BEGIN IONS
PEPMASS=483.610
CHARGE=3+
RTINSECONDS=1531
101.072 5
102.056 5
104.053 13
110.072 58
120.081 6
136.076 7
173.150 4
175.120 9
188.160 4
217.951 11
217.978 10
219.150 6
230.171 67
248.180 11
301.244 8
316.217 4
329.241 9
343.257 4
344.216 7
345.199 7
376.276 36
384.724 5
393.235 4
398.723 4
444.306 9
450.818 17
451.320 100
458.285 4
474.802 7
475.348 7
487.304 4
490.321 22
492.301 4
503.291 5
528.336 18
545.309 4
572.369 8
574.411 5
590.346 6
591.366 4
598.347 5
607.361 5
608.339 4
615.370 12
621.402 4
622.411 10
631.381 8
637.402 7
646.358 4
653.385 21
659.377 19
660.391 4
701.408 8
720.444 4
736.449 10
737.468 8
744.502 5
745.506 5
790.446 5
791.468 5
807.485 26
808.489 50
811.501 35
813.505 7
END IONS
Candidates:
  [TMT6plex]-ALNMHYNK[TMT6plex] - 0.95
PTMs: a TMT 6/10/11-plex tag on the N-terminus and a TMT 6/10/11-plex tag on K8; Molecular formula: C59[13C]8H107N15[15N]2O16S; Monoisotopic mass: 1447.8011 Da; Backbone bonds with an ion: 5 of 7; Source protein: Prospero homeobox 1 (Prox1, A0A8I6A8R7); Protein's organism: Rattus norvegicus; Observed mass: 1447.808 Da; Residues the ladder does not order: A1-N3
Fragment annotation: 104.053 [Imm-M], 110.072 [Imm-H], 136.076 [Imm-Y], 230.171 [tag ion], 376.276 [y1+], 398.723 [b5++], 490.321 [y2+], 528.336 [b3+], 631.381 [a4+], 653.385 [y3+], 659.377 [b4+], 790.446 [y4+]

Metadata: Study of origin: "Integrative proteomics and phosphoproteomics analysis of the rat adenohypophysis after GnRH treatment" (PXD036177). The sample was taken from Rattus norvegicus. Recorded for this sample: material: adenohypophysis; multiplexed conditions: negative control and GnRH (gonadorelin) treated. The proteins were cleaved with trypsin. Setup: Q Exactive HF, HCD.